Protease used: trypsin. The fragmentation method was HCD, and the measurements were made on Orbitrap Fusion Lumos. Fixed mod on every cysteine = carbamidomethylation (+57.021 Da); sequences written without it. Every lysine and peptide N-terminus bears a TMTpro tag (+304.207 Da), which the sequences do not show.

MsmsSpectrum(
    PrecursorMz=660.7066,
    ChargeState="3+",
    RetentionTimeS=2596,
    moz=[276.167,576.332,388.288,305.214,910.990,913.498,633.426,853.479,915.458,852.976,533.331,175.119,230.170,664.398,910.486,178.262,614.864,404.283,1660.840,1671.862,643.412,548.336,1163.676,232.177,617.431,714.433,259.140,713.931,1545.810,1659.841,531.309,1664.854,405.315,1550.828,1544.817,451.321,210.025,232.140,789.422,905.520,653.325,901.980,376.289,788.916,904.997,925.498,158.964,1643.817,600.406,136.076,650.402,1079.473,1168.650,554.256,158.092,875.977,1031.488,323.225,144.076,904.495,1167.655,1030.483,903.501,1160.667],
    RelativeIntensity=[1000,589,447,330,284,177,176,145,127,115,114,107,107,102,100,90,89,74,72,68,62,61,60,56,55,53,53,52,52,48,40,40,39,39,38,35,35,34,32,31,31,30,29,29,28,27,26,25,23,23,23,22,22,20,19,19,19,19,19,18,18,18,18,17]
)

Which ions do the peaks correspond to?
  276.167 y2
  305.214 intact tag
  853.479 b9²⁺+i
  915.458 y7
  852.976 b9²⁺
  533.331 b4²⁺
  175.119 y1
  664.398 b6²⁺
  614.864 b5²⁺
  404.283 b1
  714.433 b7²⁺+i
  259.140 y2-NH3
  713.931 b7²⁺
  789.422 y10²⁺+i
  653.325 y5
  376.289 a1
  788.916 y10²⁺
  136.076 imm Y
  554.256 y4
  158.092 y1-NH3
  1031.488 y8+i
  1030.483 y8
  903.501 b10²⁺

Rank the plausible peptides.
VNKDYVVYDTR
Match probability: 99%
Alternatives: none in contention

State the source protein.
Titin (Ttn, A2ASS6), residues 31078 to 31088.

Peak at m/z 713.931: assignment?
Ion: b7²⁺. m/z: 713.931. Corresponds to the first 7 residues (VNKDYVV), charge 2+.